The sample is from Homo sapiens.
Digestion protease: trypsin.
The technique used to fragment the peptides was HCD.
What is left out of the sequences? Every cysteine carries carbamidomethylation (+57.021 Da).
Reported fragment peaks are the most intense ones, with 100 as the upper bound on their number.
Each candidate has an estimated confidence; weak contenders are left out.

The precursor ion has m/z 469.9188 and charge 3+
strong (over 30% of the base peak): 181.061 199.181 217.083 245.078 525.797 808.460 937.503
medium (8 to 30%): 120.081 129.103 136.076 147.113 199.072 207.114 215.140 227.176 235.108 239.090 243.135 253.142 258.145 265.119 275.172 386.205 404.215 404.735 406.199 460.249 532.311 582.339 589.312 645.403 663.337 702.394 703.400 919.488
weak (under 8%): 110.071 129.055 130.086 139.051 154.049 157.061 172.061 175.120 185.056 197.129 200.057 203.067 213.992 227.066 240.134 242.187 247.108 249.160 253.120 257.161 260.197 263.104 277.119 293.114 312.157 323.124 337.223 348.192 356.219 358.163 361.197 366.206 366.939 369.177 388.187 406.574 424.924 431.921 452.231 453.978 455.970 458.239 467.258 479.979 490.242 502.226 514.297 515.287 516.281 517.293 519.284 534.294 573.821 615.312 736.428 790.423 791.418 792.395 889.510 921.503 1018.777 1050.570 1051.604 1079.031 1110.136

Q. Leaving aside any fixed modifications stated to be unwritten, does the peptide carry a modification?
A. No, none to report.

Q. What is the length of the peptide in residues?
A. Residue count: 11.

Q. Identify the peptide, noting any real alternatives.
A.
#1 DELIEYIKEQK - 0.99

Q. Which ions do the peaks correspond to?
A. y1-H2O (129.10), y1-NH3 (130.09), imm(Y) (136.08), y1 (147.11), int LI-CO (199.18), int EL-CO (215.14), a2 (217.08), b2-H2O (227.07), int LI (227.18), int IK (242.19), int EL (243.14), b2 (245.08), y2-H2O (257.16), y2-NH3 (258.15), int EY-CO (265.12), y2 (275.17), int EY (293.11), int ELI (356.22), b3 (358.16), y3-H2O (386.21), int IEY-H2O (388.19), y3 (404.22), y6²⁺ (404.74), int IEY (406.20), y7-H2O²⁺ (460.25), y4-H2O (514.30), y4-NH3 (515.29), int LIEY (519.28), y8²⁺ (525.80), y4 (532.31), int EYIK (534.29), y9-NH3²⁺ (573.82), y9²⁺ (582.34), y6 (808.46), y7-H2O (919.49), y7 (937.50)

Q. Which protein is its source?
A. Coiled-coil domain-containing protein 91 (CCDC91, Q7Z6B0), residues 394 to 404.

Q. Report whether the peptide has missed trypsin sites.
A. Uncut after K8; total 1.